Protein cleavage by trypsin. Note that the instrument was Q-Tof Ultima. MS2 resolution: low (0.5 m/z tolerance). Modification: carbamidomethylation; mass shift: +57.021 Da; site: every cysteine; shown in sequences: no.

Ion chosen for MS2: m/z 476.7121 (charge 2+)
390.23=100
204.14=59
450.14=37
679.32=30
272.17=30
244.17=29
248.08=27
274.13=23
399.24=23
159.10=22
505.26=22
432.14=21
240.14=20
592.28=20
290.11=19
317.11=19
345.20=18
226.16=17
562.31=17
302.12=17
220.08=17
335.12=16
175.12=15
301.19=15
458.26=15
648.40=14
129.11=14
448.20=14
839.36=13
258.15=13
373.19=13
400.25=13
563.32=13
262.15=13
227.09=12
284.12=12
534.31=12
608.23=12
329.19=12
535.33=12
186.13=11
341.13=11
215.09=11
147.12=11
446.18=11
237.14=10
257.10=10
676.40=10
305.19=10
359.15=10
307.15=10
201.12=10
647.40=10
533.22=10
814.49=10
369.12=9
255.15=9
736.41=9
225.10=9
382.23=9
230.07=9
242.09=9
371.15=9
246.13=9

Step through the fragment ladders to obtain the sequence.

Given a precursor m/z of 476.7121 and a charge of 2+, the neutral mass equals 951.410 Da.

y ions: C-terminus first, starting mass water plus a proton (19.018):
y1 147.12: +128.10 = K/Q
y2 204.14: +57.02 = G
y3 390.23: +186.09 = W
y4 505.26: +115.03 = D
y5 592.28: +87.02 = S
y6 679.32: +87.04 = S
y7 839.36: +160.04 = C(+57.02)
Delta (MH+ - last y): 113.06 = L/I

From a start of one proton (1.007), the b ions read from the N-terminal end:
b2 274.13: +273.12 = maybe C(+57.02) + L/I, or S + W; order not shown
b4 448.20: +174.07 = maybe S + S

The peptide that matches is ICSSDWGK, with a calculated mass of 951.412 Da. The masses do not tell L from I or K from Q, so that choice is not read from the ladders.

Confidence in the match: confident
Ion assignments: {"y1": 147.12, "y2": 204.14, "y3": 390.23, "y4": 505.26, "y5": 592.28, "y6": 679.32, "y7": 839.36, "b2": 274.13, "b4": 448.20, "y1-H2O": 129.11, "y2-H2O": 186.13, "y3-NH3": 373.19, "a2": 246.13, "Imm-W": 159.10}